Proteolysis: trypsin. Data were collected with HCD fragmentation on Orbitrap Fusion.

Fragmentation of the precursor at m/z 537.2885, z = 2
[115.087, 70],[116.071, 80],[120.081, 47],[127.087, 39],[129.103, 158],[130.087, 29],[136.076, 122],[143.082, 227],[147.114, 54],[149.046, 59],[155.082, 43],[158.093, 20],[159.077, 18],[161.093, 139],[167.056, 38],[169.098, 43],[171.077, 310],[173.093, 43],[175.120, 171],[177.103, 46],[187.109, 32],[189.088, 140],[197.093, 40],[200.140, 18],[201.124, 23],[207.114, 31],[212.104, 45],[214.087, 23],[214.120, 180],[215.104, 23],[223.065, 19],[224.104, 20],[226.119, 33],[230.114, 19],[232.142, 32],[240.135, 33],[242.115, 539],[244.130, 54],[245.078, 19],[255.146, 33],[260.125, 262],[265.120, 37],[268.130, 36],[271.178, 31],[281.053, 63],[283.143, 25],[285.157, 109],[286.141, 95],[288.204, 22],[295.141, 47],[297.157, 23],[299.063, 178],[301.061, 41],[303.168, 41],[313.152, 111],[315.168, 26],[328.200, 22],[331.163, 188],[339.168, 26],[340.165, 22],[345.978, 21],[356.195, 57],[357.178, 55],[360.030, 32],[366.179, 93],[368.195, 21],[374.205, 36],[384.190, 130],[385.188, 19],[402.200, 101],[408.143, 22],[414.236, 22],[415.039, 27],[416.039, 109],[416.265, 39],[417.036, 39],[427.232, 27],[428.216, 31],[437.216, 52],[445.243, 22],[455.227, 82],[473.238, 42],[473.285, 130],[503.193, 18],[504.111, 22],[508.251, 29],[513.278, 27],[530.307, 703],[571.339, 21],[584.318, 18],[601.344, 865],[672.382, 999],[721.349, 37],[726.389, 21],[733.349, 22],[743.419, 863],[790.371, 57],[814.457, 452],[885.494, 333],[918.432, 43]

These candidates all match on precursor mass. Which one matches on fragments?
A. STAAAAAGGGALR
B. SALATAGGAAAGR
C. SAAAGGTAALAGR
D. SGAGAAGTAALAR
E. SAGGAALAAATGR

STAAAAAGGGALR, candidate A. A count of matched b and y ions gives 15 for A, 4 for B, 5 for C, 1 for D and 3 for E.

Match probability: 0.99
Assigned peaks: 175.120: y1, 288.204: y2, 416.265: y4, 473.285: y5, 530.307: y6, 601.344: y7, 672.382: y8, 743.419: y9, 814.457: y10, 885.494: y11, 189.088: b2, 260.125: b3, 331.163: b4, 402.200: b5, 473.238: b6, 158.093: y1-17, 271.178: y2-17, 513.278: y6-17, 584.318: y7-17, 726.389: y9-17, 171.077: b2-18, 242.115: b3-18, 313.152: b4-18, 384.190: b5-18, 455.227: b6-18, 161.093: a2, 303.168: a4, 374.205: a5, 445.243: a6, 115.087: int AA-28, 143.082: int AA, 155.082: int TA-18, 173.093: int TA, 214.120: int AAA, 226.119: int TAA-18, 244.130: int TAA, 285.157: int AAAA, 315.168: int TAAA